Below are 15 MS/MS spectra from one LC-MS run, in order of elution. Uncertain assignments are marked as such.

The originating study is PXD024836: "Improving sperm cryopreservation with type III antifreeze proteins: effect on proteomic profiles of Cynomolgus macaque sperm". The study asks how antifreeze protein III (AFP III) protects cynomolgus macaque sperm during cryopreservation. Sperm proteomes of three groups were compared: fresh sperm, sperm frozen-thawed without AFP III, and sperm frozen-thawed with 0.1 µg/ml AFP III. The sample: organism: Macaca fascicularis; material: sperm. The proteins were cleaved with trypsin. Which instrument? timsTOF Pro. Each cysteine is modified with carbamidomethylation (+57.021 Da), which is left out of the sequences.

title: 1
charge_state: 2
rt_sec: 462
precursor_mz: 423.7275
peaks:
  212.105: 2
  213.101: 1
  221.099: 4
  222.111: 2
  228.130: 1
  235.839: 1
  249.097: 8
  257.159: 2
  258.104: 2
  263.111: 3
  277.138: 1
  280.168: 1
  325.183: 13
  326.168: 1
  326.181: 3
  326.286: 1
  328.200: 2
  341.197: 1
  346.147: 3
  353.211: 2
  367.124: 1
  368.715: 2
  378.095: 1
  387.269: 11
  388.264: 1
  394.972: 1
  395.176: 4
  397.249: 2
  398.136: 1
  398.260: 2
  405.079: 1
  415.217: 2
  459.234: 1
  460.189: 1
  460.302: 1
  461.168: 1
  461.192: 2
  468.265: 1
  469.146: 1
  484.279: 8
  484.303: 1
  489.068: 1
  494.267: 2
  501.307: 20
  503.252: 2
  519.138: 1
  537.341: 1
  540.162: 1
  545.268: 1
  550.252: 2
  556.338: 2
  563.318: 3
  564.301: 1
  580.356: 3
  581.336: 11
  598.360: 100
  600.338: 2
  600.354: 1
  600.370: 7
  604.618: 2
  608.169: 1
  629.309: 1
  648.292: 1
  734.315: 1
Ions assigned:
221.099	a2
228.130	NL internal
249.097	b2
257.159	y2-NH3
325.183	PNL internal
346.147	b3
387.269	y3
415.217	precursor-NH3^2
460.189	b4
484.279	y4-NH3
501.307	y4
581.336	y5-NH3
598.360	y5
Top candidate: [Gln->pyro-Glu]-QHPNLVR (0.90)
Measured neutral mass: 845.440 Da

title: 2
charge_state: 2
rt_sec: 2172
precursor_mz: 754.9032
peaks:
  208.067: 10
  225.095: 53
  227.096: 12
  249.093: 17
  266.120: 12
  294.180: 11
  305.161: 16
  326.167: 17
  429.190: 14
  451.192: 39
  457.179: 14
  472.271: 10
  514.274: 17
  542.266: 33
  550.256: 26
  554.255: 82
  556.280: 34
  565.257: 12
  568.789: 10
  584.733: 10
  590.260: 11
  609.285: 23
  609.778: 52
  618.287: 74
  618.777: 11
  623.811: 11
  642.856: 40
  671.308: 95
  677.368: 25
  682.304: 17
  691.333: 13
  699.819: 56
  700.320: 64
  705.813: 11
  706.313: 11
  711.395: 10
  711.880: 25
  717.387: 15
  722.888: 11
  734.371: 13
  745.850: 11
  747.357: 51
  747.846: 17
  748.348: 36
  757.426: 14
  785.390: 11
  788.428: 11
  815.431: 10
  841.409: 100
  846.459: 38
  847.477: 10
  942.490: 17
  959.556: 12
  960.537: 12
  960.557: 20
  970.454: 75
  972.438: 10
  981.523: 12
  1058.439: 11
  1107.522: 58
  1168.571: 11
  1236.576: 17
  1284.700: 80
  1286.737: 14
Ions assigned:
225.095	b2
326.167	PEV internal
451.192	b4
472.271	y4
550.256	b5
642.856	y12^2
711.395	y13^2
734.371	b7
757.426	y7-H2O
815.431	b8-H2O
846.459	y8
959.556	y9
1284.700	y12
Top candidate: SHPEVIAVFGEPVK (0.99)
Measured neutral mass: 1507.792 Da

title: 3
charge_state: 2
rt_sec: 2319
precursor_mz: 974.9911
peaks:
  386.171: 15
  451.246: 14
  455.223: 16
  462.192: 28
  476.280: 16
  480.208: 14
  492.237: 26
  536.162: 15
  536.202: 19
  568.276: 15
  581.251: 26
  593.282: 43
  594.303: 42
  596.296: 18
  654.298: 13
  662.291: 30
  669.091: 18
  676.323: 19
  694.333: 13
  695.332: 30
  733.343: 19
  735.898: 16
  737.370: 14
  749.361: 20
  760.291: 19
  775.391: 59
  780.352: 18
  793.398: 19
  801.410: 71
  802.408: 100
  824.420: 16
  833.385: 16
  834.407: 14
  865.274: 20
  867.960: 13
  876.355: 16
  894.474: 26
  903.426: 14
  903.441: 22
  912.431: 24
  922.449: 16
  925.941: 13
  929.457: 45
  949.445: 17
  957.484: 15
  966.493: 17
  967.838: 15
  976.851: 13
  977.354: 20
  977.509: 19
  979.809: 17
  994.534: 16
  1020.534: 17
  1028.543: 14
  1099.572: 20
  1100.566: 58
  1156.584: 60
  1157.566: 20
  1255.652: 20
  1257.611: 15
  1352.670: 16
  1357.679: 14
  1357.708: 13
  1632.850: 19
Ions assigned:
462.192	b4-H2O
480.208	b4
593.282	b5
676.323	b6-H2O
694.333	b6
775.391	b7-H2O
793.398	b7
801.410	y7
833.385	b8-NH3
903.441	b9-H2O
912.431	y8-NH3
929.457	y8
966.493	precursor-NH3^2
1020.534	b10
1028.543	y9
1099.572	y10
1156.584	y11
1255.652	y12
1632.850	y15
Top candidate: NTTYITVGAVQPNDITNK (0.99)
Measured neutral mass: 1947.968 Da

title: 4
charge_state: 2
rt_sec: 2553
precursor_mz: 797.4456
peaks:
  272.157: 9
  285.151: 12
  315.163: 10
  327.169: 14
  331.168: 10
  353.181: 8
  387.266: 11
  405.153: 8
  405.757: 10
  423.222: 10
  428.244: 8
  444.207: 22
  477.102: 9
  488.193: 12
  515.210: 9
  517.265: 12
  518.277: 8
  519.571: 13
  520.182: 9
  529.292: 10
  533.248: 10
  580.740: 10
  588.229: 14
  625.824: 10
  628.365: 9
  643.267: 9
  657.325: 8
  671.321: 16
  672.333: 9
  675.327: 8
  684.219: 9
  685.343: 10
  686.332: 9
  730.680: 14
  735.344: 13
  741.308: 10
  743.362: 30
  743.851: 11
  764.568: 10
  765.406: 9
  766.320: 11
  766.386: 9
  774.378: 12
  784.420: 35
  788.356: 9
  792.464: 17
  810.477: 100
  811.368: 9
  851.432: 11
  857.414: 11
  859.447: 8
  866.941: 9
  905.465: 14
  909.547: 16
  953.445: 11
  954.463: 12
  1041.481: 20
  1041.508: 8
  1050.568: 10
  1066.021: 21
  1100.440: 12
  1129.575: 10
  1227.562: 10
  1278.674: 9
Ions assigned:
315.163	b3
387.266	y3
444.207	b4
685.343	b6
784.420	b7
792.464	y7-H2O
810.477	y7
909.547	y8
Top candidate: INSELQVPPTQVLR (0.90)
Measured neutral mass: 1592.877 Da

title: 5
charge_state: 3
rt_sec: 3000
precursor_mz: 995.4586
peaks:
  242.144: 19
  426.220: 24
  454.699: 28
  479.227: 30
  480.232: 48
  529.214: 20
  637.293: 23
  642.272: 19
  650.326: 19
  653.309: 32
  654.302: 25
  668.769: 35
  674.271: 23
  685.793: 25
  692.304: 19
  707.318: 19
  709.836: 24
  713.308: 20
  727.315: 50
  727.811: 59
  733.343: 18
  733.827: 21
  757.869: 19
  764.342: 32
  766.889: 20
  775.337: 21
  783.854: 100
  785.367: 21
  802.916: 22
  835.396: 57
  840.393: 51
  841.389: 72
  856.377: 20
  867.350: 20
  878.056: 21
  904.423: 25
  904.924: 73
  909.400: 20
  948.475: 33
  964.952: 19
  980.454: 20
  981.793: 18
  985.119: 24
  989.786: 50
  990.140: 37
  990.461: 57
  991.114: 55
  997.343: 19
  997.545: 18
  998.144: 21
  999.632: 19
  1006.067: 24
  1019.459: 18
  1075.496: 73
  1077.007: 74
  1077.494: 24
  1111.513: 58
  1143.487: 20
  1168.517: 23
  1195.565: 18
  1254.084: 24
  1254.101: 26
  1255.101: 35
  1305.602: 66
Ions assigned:
454.699	b9^2
479.227	y4
653.309	y12^2
709.836	y13^2
727.315	b14^2
727.811	b14^2 iso1
757.869	y14-NH3^2
764.342	y7
775.337	b15-NH3^2
783.854	b15^2
835.396	y8
840.393	b16^2
904.423	b17^2
948.475	y9
989.786	precursor-NH3^3
1075.496	b20^2
1168.517	b22^2
1195.565	b23-NH3^2
1305.602	y12
Top candidate: TPGAVNACHISCNALLQDNIADAVTCAK (0.90)
Measured neutral mass: 2983.354 Da

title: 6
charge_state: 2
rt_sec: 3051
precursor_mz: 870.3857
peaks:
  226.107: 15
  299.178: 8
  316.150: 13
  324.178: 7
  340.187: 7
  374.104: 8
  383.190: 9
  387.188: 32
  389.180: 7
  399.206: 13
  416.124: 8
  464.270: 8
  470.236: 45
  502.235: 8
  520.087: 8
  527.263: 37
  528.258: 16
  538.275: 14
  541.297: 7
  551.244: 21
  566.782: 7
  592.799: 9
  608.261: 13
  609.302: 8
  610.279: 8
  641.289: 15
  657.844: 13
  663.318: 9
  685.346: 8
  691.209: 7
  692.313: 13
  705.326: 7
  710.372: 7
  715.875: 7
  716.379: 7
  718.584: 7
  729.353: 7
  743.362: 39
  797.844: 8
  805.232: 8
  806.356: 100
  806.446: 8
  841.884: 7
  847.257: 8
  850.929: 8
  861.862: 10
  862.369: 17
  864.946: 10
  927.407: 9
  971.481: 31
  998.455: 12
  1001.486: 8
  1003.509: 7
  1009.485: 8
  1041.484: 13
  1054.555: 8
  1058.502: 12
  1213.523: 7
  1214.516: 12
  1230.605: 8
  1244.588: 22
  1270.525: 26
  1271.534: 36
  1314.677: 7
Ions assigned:
470.236	b5
527.263	b6
641.289	y5
692.313	y12^2
797.844	y14-NH3^2
806.356	y14^2
841.884	y15^2
861.862	precursor-NH3^2
862.369	precursor-NH3^2 iso1
1213.523	y10
1270.525	y11
1271.534	y11 iso1
Top candidate: GAPMLGPENTMMSFEK (0.90)
Measured neutral mass: 1738.757 Da

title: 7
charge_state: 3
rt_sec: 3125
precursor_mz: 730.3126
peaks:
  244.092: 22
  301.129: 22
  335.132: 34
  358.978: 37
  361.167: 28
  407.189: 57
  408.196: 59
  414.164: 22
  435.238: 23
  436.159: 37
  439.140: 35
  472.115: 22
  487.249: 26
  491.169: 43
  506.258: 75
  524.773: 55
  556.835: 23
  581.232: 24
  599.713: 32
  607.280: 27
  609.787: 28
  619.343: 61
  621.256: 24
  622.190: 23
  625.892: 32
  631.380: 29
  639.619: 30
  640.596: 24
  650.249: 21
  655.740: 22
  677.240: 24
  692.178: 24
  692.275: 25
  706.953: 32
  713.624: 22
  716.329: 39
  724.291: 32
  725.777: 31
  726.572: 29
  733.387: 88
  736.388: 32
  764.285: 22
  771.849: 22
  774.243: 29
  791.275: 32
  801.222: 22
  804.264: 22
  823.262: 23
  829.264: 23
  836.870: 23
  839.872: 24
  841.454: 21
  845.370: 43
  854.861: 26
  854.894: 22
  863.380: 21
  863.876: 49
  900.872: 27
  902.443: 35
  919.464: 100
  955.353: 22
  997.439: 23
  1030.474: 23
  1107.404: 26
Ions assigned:
335.132	b3
407.189	y3
491.169	PDDY internal
506.258	y4
609.787	y10-NH3^2
619.343	y5
733.387	y6
774.243	b7-NH3
791.275	b7
854.861	y14-NH3^2
863.380	y14^2
902.443	y7-NH3
919.464	y7
1030.474	y8-NH3
Top candidate: GYNEPDDYSTQWNLVMEK (0.90)
Measured neutral mass: 2187.916 Da

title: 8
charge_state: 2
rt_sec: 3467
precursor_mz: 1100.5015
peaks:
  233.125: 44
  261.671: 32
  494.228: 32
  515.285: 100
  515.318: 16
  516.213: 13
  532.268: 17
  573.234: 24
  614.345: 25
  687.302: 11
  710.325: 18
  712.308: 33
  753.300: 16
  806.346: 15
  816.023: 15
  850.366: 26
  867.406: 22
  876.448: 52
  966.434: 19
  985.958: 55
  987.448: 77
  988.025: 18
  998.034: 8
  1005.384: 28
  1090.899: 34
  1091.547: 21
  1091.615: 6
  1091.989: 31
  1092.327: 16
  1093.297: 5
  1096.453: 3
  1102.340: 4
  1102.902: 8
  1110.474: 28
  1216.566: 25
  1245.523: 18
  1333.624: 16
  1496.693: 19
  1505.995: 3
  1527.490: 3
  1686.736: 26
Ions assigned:
515.285	y5
614.345	y6
687.302	b6-NH3
753.300	PYDVYD internal
850.366	b7-NH3
876.448	y8
985.958	y17^2
1091.989	precursor-NH3^2
1110.474	b9
1333.624	y12
1496.693	y13
Top candidate: TQPYDVYDQVDFDVPVGSR (0.90)
Measured neutral mass: 2198.988 Da

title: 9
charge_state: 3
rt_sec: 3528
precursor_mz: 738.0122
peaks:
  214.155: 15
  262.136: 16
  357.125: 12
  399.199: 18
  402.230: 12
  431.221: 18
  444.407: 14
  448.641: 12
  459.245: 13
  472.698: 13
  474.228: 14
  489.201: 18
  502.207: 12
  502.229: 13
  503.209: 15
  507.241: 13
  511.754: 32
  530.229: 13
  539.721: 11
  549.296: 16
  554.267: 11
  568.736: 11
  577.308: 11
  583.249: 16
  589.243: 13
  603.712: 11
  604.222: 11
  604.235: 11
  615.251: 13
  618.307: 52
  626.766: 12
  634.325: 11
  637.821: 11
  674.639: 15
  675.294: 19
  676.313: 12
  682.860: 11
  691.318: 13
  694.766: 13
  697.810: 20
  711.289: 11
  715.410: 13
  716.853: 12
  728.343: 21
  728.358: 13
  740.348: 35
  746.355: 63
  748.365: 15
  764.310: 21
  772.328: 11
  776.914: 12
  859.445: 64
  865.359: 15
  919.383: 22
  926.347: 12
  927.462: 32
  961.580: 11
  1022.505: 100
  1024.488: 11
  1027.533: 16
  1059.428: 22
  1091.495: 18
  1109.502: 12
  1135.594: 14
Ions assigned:
262.136	y2
511.754	y8^2
604.235	b6
618.307	y5
728.358	y6-H2O
746.355	y6
772.328	b8-H2O
859.445	y7
919.383	b9
1022.505	y8
1059.428	b11-H2O
1135.594	y9
Top candidate: AAMENSVSEASLYLQDQLDK (0.90)
Measured neutral mass: 2211.015 Da

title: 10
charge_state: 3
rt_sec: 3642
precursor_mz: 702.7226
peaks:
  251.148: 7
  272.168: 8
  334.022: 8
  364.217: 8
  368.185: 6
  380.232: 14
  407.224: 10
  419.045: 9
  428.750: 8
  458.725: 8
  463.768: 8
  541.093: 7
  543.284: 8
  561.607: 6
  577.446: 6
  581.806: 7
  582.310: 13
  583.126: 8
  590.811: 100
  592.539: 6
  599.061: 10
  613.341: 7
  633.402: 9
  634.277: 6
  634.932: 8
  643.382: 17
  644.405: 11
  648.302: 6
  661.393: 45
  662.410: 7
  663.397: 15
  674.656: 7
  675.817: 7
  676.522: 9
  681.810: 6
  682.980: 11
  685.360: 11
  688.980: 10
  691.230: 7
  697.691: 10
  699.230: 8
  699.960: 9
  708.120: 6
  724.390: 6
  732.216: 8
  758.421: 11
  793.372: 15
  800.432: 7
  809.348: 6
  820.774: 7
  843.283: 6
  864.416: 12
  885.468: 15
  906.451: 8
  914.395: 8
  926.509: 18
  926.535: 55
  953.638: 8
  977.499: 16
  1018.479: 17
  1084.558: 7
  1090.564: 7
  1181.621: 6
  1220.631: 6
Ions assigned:
272.168	y2
463.768	b9^2
581.806	y11-H2O^2
590.811	y11^2
633.402	a6
643.382	b6-H2O
661.393	b6
685.360	y6
885.468	y8
926.535	b9
Top candidate: LPHLSLPPAPPTLSDLGQPR (0.90)
Measured neutral mass: 2105.146 Da

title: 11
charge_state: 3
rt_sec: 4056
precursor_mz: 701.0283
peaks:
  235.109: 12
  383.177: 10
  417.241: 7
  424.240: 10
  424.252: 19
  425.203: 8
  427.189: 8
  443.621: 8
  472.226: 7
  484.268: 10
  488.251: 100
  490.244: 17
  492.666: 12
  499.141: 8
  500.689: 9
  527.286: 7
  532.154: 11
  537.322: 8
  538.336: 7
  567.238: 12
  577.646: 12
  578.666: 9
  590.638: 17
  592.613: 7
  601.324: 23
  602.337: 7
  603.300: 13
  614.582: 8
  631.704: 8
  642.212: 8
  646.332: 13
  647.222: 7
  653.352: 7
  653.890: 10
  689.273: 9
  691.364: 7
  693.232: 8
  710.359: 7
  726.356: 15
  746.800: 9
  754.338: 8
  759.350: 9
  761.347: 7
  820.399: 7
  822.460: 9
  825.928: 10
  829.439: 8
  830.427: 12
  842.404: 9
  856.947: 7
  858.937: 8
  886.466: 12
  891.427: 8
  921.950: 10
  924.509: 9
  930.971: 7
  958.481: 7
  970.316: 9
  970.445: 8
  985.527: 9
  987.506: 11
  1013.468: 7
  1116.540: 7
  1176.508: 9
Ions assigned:
424.252	y4-CH4SO
488.251	y4
601.324	y5
759.350	b8
822.460	y8-CH4SO
829.439	y7
856.947	y16^2
886.466	y8
921.950	y17-NH3^2
985.527	b10
987.506	y9
1116.540	y10
Top candidate: AGIFPGDTILETGEVIPPM[Oxidation]K (0.90)
Measured neutral mass: 2100.063 Da

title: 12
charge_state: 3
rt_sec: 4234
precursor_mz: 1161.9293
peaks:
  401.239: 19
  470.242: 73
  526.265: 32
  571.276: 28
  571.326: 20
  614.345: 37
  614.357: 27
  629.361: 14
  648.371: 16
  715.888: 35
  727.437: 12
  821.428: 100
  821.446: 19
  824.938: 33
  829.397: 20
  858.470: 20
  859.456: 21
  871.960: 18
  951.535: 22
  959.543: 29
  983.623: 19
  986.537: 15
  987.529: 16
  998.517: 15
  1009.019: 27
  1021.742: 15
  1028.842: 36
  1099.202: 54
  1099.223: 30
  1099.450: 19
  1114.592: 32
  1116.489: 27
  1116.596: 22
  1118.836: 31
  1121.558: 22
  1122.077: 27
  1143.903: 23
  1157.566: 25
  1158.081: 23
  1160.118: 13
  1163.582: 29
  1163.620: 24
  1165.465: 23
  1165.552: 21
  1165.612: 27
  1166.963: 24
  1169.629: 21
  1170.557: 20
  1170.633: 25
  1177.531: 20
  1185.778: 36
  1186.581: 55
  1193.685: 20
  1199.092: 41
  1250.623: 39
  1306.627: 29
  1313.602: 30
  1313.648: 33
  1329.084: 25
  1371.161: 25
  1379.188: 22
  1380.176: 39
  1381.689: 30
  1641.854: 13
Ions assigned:
401.239	b4
614.357	b6
727.437	b7
821.446	y16^2
858.470	b8
986.537	b9
998.517	y20-H2O^2
1114.592	b10
1121.558	y22^2
1313.648	y26^2
1379.188	y27^2
1641.854	y16
Top candidate: STLVNVIMQQGADLDSAVPDGSTIPKPTTSAIEK (0.60)
Measured neutral mass: 3482.766 Da

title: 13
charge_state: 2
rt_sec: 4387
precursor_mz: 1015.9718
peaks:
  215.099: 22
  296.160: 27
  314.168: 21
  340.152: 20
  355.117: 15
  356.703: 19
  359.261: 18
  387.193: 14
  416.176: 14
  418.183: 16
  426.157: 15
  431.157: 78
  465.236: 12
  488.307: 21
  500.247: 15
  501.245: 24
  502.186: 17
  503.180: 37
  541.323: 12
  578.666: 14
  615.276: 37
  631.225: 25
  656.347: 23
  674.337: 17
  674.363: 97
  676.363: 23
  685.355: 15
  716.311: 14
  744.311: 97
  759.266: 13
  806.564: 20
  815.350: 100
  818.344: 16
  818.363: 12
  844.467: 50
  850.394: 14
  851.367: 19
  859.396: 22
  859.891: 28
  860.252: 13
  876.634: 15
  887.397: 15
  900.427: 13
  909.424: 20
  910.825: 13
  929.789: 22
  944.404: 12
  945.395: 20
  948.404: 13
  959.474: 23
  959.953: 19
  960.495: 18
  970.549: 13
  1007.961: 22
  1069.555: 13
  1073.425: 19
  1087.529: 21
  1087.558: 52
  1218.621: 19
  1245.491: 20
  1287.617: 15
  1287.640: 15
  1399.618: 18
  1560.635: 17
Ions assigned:
215.099	b2
296.160	b3-H2O
314.168	b3
359.261	y3
488.307	y4
500.247	b4
502.186	WDEA internal
615.276	b5
656.347	y6-H2O
674.363	y6
744.311	b6
815.350	b7
844.467	y8
850.394	y15-H2O^2
859.396	y15^2
859.891	y15^2 iso1
900.427	y16-NH3^2
944.404	b8
959.474	y17^2
1069.555	y10-H2O
1087.558	y10
1287.640	y12
Top candidate: [Acetyl]-ATVWDEAEQDGIGEEVLK (0.99)
Measured neutral mass: 2029.929 Da

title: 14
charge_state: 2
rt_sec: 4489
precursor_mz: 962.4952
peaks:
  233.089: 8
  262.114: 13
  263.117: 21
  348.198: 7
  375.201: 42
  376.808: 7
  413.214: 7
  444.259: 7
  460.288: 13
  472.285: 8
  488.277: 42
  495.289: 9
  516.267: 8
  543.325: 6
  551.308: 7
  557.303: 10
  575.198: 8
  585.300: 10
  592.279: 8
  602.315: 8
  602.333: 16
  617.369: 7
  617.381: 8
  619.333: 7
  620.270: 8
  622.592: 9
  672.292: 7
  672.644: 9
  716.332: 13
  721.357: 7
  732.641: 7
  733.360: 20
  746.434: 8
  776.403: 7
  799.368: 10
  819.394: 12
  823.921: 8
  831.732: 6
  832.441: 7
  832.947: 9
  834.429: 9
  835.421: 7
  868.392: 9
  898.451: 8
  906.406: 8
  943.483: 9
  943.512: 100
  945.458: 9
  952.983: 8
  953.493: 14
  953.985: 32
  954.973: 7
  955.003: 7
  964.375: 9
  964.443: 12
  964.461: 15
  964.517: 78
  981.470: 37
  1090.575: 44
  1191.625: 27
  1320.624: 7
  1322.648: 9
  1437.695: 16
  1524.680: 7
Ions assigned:
262.114	b2
375.201	b3
460.288	a4
488.277	b4
585.300	b5-NH3
602.333	b5
716.332	b6-NH3
733.360	b6
834.429	b7
943.512	y8
953.493	precursor-H2O^2
953.985	precursor-NH3^2
964.461	b8-NH3
981.470	b8
1090.575	y9
1191.625	y10
1322.648	y11
Top candidate: FNIINMTFPTESQIIR (0.90)
Measured neutral mass: 1922.976 Da

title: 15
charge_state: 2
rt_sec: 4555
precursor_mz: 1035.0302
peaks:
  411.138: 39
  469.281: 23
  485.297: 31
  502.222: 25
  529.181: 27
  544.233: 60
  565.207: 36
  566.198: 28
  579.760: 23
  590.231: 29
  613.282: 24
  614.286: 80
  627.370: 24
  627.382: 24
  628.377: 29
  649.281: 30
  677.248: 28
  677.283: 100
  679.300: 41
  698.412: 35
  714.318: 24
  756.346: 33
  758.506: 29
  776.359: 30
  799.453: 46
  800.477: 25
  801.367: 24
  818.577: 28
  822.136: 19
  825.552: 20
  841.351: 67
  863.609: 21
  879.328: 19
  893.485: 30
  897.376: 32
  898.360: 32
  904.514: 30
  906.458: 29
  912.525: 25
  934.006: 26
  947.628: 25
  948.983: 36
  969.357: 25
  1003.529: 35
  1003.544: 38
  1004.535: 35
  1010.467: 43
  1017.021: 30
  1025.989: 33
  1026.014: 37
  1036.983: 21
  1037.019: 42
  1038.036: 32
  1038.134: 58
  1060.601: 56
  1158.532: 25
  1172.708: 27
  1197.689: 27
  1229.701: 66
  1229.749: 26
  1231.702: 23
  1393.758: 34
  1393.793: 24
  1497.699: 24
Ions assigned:
627.382	y6
677.283	b8
698.412	y7
776.359	b9-CH4SO
799.453	y8
897.376	b10
904.514	y18^2
1010.467	b11
1172.708	y11
1229.749	y12
Top candidate: M[Oxidation]GGSSGALYGLFLTAAAQPLK (0.90)
Measured neutral mass: 2068.046 Da